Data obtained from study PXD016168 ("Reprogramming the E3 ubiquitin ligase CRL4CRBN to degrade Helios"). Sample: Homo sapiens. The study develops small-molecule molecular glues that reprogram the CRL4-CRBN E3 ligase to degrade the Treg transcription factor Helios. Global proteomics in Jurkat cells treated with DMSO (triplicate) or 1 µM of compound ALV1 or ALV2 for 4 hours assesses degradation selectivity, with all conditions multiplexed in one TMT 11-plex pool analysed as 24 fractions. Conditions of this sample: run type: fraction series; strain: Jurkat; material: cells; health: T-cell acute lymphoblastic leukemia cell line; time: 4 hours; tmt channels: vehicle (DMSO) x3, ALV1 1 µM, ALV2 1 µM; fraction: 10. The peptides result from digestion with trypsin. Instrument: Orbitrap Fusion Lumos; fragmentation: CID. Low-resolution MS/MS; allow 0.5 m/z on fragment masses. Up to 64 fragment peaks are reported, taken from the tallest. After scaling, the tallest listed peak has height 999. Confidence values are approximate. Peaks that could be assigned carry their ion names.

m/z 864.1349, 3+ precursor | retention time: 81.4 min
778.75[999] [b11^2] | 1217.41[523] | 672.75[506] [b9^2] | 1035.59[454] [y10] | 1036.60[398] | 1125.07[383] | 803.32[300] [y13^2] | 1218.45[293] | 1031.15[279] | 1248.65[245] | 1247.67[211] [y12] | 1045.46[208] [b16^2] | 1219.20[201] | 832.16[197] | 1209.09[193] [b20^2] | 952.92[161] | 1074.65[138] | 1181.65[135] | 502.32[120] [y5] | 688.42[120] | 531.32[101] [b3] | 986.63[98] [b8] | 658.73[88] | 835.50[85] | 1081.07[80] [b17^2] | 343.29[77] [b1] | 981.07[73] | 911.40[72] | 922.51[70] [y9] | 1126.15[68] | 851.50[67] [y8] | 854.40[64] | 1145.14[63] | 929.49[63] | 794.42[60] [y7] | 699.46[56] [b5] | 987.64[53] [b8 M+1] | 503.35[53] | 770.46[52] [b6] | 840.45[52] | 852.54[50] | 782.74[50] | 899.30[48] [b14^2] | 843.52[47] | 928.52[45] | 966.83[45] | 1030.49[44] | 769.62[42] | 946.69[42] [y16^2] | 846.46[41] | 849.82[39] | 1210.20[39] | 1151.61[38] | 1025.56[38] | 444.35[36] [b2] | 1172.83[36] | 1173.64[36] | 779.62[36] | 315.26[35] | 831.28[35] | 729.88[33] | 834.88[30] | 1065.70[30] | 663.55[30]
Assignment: (+229.16)-LTSPAASEK(+229.16)PDLAGYEAQGAR
Est. probability: 0.99
Chemical formula: C107[13C]8H186N28[15N]2O37; Calculated mass: 2589.3804 Da; Backbone bonds with an ion: 14 of 20; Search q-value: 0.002; Measured neutral mass: 2589.383 Da